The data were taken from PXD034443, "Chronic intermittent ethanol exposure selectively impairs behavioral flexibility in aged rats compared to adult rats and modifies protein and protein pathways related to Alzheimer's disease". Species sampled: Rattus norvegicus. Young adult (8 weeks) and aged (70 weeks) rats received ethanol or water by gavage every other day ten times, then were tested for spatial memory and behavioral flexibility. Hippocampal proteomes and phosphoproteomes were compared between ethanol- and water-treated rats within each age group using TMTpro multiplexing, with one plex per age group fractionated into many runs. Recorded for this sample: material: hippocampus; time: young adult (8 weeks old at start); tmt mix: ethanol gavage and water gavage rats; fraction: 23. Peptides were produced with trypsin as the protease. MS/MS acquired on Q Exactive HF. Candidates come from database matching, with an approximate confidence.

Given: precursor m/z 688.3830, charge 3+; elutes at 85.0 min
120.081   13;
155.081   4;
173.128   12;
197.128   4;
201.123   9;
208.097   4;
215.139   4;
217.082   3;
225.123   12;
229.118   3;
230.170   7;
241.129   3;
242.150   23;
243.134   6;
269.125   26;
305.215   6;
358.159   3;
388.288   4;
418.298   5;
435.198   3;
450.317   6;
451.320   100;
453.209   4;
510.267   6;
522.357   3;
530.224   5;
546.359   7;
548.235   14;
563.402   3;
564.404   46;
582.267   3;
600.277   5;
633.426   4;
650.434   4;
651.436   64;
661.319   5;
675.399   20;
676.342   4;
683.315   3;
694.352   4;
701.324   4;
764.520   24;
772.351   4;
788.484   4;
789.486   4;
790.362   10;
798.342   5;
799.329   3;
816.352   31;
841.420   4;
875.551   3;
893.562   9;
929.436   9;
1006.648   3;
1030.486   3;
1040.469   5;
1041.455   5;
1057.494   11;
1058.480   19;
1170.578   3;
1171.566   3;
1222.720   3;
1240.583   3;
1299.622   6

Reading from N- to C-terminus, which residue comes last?
K (lysine).

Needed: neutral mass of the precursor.
From (m/z − 1.00728) × 3 we get 2062.127 Da.

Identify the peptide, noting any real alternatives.
IQPGNPSFTDLELSLK(tmtpro)
P(correct): 99%

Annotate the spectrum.
imm(F): 120.081
int PG: 155.081
int LS-CO: 173.128
int LS: 201.123
int LE-CO: 215.139
int TD: 217.082
b(2)-NH3: 225.123
int DL: 229.118
b(2): 242.150
int LE: 243.134
int PGN: 269.125
tag ion: 305.215
int DLE: 358.159
y(1): 451.320
int PGNPS: 453.209
b(5): 510.267
int PSFTD: 548.235
y(2): 564.404
int PGNPSF: 600.277
y(3)-H2O: 633.426
y(3): 651.436
int PSFTDL: 661.319
b(7)-H2O: 676.342
b(7): 694.352
y(4): 764.520
b(8): 841.420
y(5)-H2O: 875.551
y(5): 893.562
y(6): 1006.648
b(10)-NH3: 1040.469
b(10): 1057.494
b(11): 1170.578
y(8): 1222.720
b(12): 1299.622

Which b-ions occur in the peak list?
b2, b5, b7, b8, b10, b11 and b12.

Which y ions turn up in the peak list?
y1, y2, y3, y4, y5, y6 and y8.

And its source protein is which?
AP complex subunit beta (Ap1b1, A0A0G2K2V2), residues 917 to 932.

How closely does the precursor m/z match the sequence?
The calculated m/z is 688.3830, so the error is 0.0 ppm.